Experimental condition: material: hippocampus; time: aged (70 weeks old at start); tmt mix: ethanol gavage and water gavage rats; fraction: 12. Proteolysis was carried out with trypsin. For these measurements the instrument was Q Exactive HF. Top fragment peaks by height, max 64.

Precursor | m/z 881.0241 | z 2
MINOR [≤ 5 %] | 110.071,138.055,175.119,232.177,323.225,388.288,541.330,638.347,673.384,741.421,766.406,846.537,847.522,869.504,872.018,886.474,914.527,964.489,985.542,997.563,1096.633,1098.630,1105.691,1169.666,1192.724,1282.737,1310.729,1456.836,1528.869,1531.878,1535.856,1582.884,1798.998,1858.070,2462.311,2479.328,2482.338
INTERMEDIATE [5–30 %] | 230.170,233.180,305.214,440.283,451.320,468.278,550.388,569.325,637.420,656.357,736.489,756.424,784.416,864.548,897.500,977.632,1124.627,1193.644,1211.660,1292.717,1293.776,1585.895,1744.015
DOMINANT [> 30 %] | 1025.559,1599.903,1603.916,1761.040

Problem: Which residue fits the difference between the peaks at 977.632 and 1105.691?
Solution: Gap 128.059: glutamine (Q), residue mass 128.059.

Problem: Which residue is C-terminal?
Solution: That is lysine (K).

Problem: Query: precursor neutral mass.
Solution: It comes to 1760.034 Da, via (m/z − 1.00728) × 2.

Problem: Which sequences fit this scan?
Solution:
  (+304.21)-YTSQLQVSVK(+304.21) [99%]

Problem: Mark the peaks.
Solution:
1761.040 p
1025.559 b6
637.420 y3
451.320 y1
784.416 b4
1124.627 b7
897.500 b5
468.278 b1
736.489 y4
864.548 y5
1211.660 b8
977.632 y6
569.325 b2
550.388 y2
656.357 b3
305.214 tag ion
1292.717 b9-18
1293.776 y9
1193.644 b8-18
440.283 a1
756.424 a4
872.018 p-18(2+)
1192.724 y8
997.563 a6
766.406 b4-18
1310.729 b9
847.522 y5-17
869.504 a5
1105.691 y7
1096.633 a7
638.347 b3-18
846.537 y5-18
1282.737 a9
541.330 a2

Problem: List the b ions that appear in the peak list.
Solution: b1, b2, b3, b4, b5, b6, b7, b8 and b9.

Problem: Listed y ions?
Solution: y1, y2, y3, y4, y5, y6, y7, y8 and y9.

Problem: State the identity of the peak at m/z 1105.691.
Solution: That's y7 at m/z 1105.691, in other words the last 7 residues (QLQVSVK), charge 1+.